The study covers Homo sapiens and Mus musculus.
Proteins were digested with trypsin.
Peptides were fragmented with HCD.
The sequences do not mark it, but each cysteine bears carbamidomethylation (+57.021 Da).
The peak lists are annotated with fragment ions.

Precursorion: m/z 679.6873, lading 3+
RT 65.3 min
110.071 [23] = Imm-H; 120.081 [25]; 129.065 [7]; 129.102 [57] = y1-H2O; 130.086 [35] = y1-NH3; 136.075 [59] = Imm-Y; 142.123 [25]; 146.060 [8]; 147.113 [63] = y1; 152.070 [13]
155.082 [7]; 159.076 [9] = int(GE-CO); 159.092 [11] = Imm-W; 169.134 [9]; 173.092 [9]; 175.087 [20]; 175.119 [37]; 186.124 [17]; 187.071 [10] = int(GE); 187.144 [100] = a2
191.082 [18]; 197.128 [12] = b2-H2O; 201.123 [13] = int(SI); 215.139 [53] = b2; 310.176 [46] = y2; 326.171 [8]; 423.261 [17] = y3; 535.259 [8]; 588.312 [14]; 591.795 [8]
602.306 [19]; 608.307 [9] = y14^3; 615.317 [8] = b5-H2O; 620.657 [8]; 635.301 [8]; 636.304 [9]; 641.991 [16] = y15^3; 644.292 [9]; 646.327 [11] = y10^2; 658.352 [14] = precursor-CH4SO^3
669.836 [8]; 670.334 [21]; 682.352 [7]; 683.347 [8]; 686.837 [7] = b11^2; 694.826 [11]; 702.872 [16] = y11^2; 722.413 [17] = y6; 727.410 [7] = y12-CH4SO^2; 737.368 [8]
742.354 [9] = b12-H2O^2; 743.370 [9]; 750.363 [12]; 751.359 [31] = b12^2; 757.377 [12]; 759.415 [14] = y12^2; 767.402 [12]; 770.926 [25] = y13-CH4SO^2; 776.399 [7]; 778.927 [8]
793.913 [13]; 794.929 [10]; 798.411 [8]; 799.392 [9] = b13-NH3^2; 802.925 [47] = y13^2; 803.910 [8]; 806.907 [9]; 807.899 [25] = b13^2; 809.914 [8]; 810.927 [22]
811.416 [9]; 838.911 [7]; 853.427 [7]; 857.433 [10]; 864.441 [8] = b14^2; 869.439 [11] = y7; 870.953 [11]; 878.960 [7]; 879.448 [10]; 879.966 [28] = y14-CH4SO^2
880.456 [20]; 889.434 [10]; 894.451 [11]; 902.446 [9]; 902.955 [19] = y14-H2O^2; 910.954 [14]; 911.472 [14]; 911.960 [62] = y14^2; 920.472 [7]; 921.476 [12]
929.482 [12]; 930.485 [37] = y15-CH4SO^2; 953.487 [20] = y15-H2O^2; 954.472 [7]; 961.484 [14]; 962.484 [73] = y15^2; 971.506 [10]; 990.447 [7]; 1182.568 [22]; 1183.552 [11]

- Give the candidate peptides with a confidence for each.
  ITW[+31.9898]SIIREHM[+15.9949]GEILYK
How sure: 90%